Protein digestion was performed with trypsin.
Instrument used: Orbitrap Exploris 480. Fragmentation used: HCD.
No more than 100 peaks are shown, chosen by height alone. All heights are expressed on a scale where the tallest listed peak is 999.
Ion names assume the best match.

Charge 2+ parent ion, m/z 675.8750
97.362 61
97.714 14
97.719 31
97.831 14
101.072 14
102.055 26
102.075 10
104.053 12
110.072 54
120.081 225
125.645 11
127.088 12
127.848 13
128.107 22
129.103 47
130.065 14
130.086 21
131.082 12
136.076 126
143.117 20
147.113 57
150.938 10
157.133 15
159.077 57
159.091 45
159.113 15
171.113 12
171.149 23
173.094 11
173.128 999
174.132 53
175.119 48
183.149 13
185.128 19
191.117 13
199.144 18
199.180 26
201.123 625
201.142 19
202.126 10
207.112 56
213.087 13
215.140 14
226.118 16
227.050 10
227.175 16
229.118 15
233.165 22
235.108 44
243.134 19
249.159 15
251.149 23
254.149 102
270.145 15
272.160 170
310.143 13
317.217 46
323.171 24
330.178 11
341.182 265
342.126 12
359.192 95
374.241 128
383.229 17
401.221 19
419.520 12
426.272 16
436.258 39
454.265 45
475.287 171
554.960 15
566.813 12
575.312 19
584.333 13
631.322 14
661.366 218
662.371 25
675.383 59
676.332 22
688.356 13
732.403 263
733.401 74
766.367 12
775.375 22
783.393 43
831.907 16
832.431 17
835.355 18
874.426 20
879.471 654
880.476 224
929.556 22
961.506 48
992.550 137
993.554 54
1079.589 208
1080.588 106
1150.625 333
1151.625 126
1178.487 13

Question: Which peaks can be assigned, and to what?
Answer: y1 +K = 147.113; y3 +GL = 317.217; y4 +G = 374.241; y5 +T = 475.287; y6 +W = 661.366; y7 +A = 732.403; y8 +F = 879.471; y9 +I = 992.550; y10 +S = 1079.589; y11 +A = 1150.625; b2 +SI = 201.123; b3 +A = 272.160; b4 +S = 359.192; y1-H2O = 129.103; y1-NH3 = 130.086; y11-H2O²⁺ = 566.813; b3-H2O = 254.149; b4-H2O = 341.182; b5-H2O = 454.265; a2 = 173.128; AS-CO internal = 131.082; GL-CO internal = 143.117; IA-CO internal = 157.133; AS internal = 159.077; GL internal = 171.113; IA internal = 185.128; immonium F = 120.081; immonium W = 159.091; a2+i = 174.132; b2+i = 202.126; y6+i = 662.371; y7+i = 733.401; y8+i = 880.476; y9+i = 993.554; y10+i = 1080.588; y11+i = 1151.625

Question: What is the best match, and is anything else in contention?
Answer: {"SIASIFAWTGGLK": 0.99}

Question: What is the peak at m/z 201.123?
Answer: m/z 201.123 represents b2, namely the first 2 residues (SI), charge 1+.